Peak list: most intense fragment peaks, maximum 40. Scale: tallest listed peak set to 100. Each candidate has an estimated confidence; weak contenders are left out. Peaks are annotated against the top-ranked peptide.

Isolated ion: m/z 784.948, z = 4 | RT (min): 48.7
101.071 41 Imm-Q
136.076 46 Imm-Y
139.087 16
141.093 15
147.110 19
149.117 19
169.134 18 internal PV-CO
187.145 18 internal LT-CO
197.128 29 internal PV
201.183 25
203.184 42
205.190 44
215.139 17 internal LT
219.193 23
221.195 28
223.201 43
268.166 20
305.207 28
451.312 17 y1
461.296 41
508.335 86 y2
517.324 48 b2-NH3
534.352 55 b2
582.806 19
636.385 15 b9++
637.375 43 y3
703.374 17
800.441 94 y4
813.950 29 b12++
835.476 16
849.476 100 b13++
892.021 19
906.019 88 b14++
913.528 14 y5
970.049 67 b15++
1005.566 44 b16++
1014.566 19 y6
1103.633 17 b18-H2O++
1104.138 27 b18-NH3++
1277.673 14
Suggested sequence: TK(+304.21)PVTGNLRPEEALQALTIYEGK(+304.21), probability 99%
Chemical formula: C126[13C]14H234N36[15N]2O42; Intensity explained: 67%; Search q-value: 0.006; Precursor neutral mass: 3135.763 Da

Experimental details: The analysed material came from Capra hircus. Recorded for this sample: strain: Anhui white goat; material: ovary; itraq mix: prepubertal and pubertal ovaries. Digestion: trypsin. What were the spectra measured on? Q Exactive HF.